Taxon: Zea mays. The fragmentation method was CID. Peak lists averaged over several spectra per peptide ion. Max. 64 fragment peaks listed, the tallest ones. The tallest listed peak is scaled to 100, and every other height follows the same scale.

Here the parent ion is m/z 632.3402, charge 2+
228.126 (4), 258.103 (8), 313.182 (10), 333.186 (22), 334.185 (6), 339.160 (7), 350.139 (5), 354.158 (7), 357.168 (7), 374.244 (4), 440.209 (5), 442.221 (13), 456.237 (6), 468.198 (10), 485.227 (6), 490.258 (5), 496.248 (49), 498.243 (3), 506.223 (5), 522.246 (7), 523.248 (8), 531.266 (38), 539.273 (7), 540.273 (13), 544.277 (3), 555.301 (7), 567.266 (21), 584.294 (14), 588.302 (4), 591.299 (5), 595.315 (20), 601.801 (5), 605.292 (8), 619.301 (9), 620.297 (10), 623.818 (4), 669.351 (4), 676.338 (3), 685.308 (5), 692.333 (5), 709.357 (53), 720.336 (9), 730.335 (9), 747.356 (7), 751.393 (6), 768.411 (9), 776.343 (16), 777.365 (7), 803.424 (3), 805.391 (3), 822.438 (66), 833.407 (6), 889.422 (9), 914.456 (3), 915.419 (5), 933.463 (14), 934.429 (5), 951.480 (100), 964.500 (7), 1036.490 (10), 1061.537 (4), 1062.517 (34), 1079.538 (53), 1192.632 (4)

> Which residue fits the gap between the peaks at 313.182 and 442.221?
gap=129.039; residue=glutamate (E); residue mass=129.043

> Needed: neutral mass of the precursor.
Neutral mass: 1262.666 Da; formula: (m/z − 1.00728) × 2.

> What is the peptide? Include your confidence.
ALQELNVYWK, probability 99%

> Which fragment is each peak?
951.48 is y7, 822.44 is y6, 709.36 is y5, 1079.54 is y8, 496.25 is y3, 531.27 is y8-H2O^2, 1062.52 is y8-NH3, 333.19 is y2, 595.32 is y4, 933.46 is y7-H2O, 442.22 is b4, 540.27 is y8^2, 313.18 is b3, 768.41 is b7, 258.10 is internal QE, 555.30 is b5, 357.17 is internal ELN, 339.16 is internal ELN-H2O, 485.23 is internal QELN, 334.19 is y2 iso1, 456.24 is internal ELNV, 751.39 is b7-NH3, 692.33 is y5-NH3, 350.14 is internal YW, 490.26 is internal LNVY, 588.30 is y9-NH3^2, 1061.54 is y8-H2O, 1192.63 is y9, 623.82 is prec-NH3^2, 669.35 is b6, 914.46 is b8-NH3

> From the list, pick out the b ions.
b3, b4, b5, b6 and b7.